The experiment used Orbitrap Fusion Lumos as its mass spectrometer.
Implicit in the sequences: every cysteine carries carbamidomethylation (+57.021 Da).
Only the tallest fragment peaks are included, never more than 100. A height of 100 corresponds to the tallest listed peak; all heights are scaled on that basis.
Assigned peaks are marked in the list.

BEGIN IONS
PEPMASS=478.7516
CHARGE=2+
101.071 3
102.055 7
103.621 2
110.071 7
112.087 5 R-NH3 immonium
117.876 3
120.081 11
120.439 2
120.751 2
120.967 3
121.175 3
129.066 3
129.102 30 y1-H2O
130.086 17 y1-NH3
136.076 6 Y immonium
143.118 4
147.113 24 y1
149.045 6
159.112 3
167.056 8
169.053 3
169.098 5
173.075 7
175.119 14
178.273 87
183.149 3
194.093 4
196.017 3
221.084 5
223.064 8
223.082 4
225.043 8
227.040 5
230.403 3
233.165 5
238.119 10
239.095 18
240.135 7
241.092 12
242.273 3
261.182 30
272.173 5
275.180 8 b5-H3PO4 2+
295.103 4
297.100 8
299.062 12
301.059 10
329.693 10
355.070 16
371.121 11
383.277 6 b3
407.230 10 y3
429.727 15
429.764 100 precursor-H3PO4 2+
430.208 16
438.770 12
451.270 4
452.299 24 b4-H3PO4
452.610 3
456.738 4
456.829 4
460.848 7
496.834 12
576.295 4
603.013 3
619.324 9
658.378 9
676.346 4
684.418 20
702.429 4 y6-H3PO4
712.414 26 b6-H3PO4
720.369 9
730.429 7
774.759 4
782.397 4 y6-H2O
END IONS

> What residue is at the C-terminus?
Lysine, written K.

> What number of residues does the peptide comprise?
7 residues long.

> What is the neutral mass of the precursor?
955.489 Da; that is (m/z − 1.00728) times 2.

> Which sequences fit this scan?
RLIS[+79.9663]PYK 99%